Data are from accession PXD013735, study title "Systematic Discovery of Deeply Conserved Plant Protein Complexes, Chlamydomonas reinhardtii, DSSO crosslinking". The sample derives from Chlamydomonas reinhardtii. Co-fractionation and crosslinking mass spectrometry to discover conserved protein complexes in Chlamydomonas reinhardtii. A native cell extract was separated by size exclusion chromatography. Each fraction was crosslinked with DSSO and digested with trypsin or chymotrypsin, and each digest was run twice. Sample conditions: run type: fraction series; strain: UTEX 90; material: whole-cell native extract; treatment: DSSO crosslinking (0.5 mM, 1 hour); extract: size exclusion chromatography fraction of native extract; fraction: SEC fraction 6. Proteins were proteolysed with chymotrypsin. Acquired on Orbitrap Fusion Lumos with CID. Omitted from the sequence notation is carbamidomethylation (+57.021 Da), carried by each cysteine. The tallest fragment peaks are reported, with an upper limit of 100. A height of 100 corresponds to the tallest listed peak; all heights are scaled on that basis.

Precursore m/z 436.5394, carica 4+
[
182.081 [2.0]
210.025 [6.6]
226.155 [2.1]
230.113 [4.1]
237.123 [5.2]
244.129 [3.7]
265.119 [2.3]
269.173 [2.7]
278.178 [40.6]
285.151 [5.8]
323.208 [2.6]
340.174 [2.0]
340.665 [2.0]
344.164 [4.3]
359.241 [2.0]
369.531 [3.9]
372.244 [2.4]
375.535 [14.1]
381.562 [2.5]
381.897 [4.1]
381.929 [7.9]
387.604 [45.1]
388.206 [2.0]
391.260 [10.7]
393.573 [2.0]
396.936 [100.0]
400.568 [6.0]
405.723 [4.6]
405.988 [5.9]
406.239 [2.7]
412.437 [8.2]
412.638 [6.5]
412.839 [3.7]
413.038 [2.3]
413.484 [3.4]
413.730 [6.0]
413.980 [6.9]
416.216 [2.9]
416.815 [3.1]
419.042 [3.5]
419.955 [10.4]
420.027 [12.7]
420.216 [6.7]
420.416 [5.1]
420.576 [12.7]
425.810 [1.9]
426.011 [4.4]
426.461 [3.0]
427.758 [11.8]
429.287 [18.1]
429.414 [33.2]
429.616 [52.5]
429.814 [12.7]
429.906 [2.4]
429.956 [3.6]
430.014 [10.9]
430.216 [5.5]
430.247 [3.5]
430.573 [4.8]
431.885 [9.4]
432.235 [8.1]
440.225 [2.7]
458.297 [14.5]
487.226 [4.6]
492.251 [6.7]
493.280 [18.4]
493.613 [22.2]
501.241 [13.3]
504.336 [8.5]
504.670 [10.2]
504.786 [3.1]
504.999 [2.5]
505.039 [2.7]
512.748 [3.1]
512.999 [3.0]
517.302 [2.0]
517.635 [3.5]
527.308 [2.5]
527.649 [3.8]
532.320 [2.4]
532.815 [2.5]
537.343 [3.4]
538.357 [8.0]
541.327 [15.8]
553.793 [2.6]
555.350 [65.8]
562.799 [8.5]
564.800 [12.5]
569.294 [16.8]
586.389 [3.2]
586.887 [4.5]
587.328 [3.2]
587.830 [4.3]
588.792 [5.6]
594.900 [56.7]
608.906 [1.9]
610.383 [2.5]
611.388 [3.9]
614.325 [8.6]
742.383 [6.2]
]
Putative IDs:
1. KRNKPIKPLIPPKTL (0.80)
Fragment ions:
y4: 458.297
y5: 555.350
y5++: 278.178
y7++: 391.260
y11++: 608.906
b9++: 538.357
b9+++: 359.241
b10++: 594.900
b10+++: 396.936
b11+++: 429.287
b13+++: 504.336
y5-H2O: 537.343
y5-H2O++: 269.173
b10-NH3++: 586.389
internal PPK: 323.208
b13+++ iso1: 504.670
b10-NH3++ iso1: 586.887